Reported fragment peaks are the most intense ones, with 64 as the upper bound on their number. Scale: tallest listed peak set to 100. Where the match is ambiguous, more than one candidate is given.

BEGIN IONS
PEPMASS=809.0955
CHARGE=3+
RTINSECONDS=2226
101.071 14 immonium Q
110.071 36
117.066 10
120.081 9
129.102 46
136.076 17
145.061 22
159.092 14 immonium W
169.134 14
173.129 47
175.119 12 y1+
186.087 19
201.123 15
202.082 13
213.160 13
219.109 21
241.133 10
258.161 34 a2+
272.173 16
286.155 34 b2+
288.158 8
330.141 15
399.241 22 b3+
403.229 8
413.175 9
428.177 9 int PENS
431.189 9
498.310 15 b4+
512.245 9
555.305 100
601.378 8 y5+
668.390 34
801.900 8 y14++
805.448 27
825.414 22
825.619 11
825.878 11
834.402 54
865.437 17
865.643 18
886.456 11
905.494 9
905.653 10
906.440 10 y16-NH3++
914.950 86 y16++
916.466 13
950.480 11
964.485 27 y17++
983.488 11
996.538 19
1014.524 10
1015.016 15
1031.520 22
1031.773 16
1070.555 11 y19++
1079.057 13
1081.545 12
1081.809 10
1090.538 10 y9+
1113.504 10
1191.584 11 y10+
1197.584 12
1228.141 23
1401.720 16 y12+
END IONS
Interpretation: WVLVVPENSPITC(+71.04)AEDLQGKR
Posterior probability: 70%
Measured neutral mass: 2424.265 Da

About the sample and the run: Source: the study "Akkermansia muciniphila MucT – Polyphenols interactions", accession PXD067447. Biological source: Akkermansia muciniphila ATCC BAA-835. Recorded for this sample: strain: MucT (ATCC BAA-835); material: cells; medium: basal medium; treatment: vehicle control; time: 21 h. Peptides were generated by digestion with trypsin. Acquired on Orbitrap Exploris 480 with HCD.